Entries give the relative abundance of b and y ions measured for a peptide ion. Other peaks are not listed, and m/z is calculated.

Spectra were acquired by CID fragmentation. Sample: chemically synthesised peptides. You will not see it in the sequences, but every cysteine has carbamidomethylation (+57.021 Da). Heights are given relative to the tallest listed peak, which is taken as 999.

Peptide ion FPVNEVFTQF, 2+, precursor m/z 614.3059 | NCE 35
245.128 787 b2+
294.145 260 y2+
344.197 734 b3+
395.193 351 y3+
542.261 457 y4+
587.282 820 b5+
641.329 31 y5+
686.351 218 b6+
770.372 50 y6+
833.419 492 b7+
884.415 492 y7+
934.467 744 b8+
983.483 217 y8+
1062.526 999 b9+
1080.536 46 y9+

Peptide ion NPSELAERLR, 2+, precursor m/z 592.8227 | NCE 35
175.119 327 y1+
212.103 136 b2+
288.203 358 y2+
299.135 41 b3+
322.696 32 y5++
379.238 556 y6++
428.178 262 b4+
443.759 115 y7++
444.304 899 y3+
449.225 68 b8++
487.275 594 y8++
505.767 155 b9++
535.801 855 y9++
541.262 192 b5+
573.347 148 y4+
612.299 101 b6+
644.384 224 y5+
741.341 456 b7+
757.468 443 y6+
886.510 119 y7+
897.442 285 b8+
973.543 72 y8+
1010.527 999 b9+
1070.595 10 y9+

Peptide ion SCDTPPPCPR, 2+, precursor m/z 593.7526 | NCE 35
175.119 4 y1+
248.070 91 b2+
272.172 79 y2+
313.658 12 y5++
362.184 48 y6++
363.097 111 b3+
412.708 9 y7++
432.202 11 y3+
464.145 613 b4+
470.221 3 y8++
529.255 45 y4+
561.197 68 b5+
626.308 124 y5+
658.250 20 b6+
723.361 999 y6+
755.303 6 b7+
824.408 108 y7+
915.333 58 b8+
939.435 140 y8+
1012.386 5 b9+
1099.466 1 y9+

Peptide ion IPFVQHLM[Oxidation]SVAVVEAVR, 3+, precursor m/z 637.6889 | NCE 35
211.144 39 b2+
274.187 25 y2+
287.171 15 y5++
336.706 14 y6++
345.224 86 y3+
358.213 23 b3+
361.703 16 b6++
372.224 10 y7++
418.245 22 b7++
457.281 30 b4+
465.274 20 y9++
474.267 184 y4+
491.763 152 b8++
535.279 103 b9++
538.792 51 y10++
573.336 350 y5+
584.813 76 b10++
585.340 175 b5+
595.334 100 y11++
620.331 377 b11++
663.864 83 y12++
669.866 100 b12++
672.404 330 y6+
719.400 113 b13++
722.398 83 b6+
727.893 60 y13++
743.441 629 y7+
777.427 167 y14++
783.921 32 b14++
819.440 83 b15++
835.482 89 b7+
842.509 102 y8+
850.961 999 y15++
868.974 35 b16++
899.488 580 y16++
929.541 119 y9+
982.518 19 b8+
1069.550 7 b9+
1076.577 34 y10+
1168.618 9 b10+
1189.661 11 y11+
1239.655 12 b11+
1326.720 5 y12+
1338.724 4 b12+
1437.792 1 b13+
1454.778 2 y13+

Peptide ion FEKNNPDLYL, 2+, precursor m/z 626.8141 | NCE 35
277.118 162 b2+
295.165 425 y2+
317.153 1 b5++
405.213 52 b3+
408.249 54 y3+
423.193 31 b7++
479.735 148 b8++
519.256 52 b4+
523.276 18 y4+
561.267 999 b9++
620.329 81 y5+
633.299 91 b5+
730.352 37 b6+
734.372 26 y6+
845.379 162 b7+
848.415 40 y7+
958.463 698 b8+
976.510 320 y8+
1105.552 23 y9+
1121.526 69 b9+

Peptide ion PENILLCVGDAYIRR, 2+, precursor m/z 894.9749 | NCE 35
331.220 7 y2+
341.146 170 b3+
425.730 9 y7++
444.304 7 y3+
454.230 137 b4+
475.264 2 y8++
555.280 12 y9++
567.314 91 b5+
607.367 21 y4+
611.822 28 y10++
668.364 44 y11++
678.405 999 y5+
680.398 121 b6+
724.906 55 y12++
781.927 528 y13++
793.432 45 y6+
807.919 13 b14++
840.428 105 b7+
846.448 45 y14++
850.453 75 y7+
939.497 80 b8+
949.521 27 y8+
996.518 16 b9+
1109.552 61 y9+
1111.545 415 b10+
1182.582 6 b11+
1222.636 46 y10+
1335.720 27 y11+
1345.646 8 b12+
1448.804 4 y12+
1458.730 6 b13+
1562.847 2 y13+
1614.831 135 b14+

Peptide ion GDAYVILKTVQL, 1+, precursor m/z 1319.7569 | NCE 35
407.156 22 b4+
460.277 15 y4+
506.225 83 b5+
588.372 216 y5+
619.309 343 b6+
701.456 222 y6+
732.393 583 b7+
814.540 55 y7+
860.488 279 b8+
913.608 102 y8+
961.535 694 b9+
1060.604 999 b10+
1076.671 33 y9+
1147.708 407 y10+
1188.662 986 b11+
1262.735 63 y11+